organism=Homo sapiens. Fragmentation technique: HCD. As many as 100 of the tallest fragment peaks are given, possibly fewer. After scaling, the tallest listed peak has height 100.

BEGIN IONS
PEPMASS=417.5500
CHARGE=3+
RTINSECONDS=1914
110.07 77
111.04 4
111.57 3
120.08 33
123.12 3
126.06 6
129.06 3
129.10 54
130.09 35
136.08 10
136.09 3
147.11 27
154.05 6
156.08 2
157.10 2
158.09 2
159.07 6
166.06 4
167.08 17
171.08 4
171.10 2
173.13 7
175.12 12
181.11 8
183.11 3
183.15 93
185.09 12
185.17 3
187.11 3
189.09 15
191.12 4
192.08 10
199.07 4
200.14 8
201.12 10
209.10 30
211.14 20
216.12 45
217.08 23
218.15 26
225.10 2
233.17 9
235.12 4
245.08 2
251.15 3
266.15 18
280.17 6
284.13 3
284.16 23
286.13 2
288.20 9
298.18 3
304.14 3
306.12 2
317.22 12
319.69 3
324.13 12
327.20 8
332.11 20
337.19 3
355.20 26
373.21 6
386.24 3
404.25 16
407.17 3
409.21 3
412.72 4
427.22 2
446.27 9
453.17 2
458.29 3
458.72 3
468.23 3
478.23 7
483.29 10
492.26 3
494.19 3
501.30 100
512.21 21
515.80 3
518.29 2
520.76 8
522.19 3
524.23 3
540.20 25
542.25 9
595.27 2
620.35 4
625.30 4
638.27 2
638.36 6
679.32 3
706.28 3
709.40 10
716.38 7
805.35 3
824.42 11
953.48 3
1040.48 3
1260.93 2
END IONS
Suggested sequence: PLSEDAHPSVAK (confident)
Modified residues: none; Formula: C54H87N15O19; Calculated monoisotopic mass: 1249.6303 Da; Intensity explained: 71%; Backbone bonds with an ion: 10 of 11; Protein's organism: Homo sapiens; Order not fixed by the main ion series: P1-L2
Annotated peaks:
immonium H 110.07
y1-H2O+ 129.10
y1-NH3+ 130.09
y1+ 147.11
int. PS-CO 157.10
int. PS-H2O 167.08
int. AH-CO 181.11
a2+ 183.15
int. PS 185.09
int. SV 187.11
int. SE-CO 189.09
int. SE-H2O 199.07
y2-H2O+ 200.14
y2-NH3+ 201.12
int. AH 209.10
b2+ 211.14
int. SE 217.08
y2+ 218.15
int. HP 235.12
int. ED 245.08
y5++ 251.15
int. PSV-H2O 266.15
b3-H2O+ 280.17
int. PSV 284.16
b3+ 298.18
y3+ 317.22
y6++ 319.69
int. DAH 324.13
int. SED 332.11
y7++ 355.20
y4-H2O+ 386.24
y4+ 404.25
b4-H2O+ 409.21
y8++ 412.72
b4+ 427.22
int. EDAH 453.17
b9-H2O++ 458.72
y9-H2O++ 468.23
y5-H2O+ 483.29
y5+ 501.30
y10++ 520.76
b5-H2O+ 524.23
b5+ 542.25
b6-H2O+ 595.27
y6-H2O+ 620.35
y6+ 638.36
y7+ 709.40
y8+ 824.42
y9+ 953.48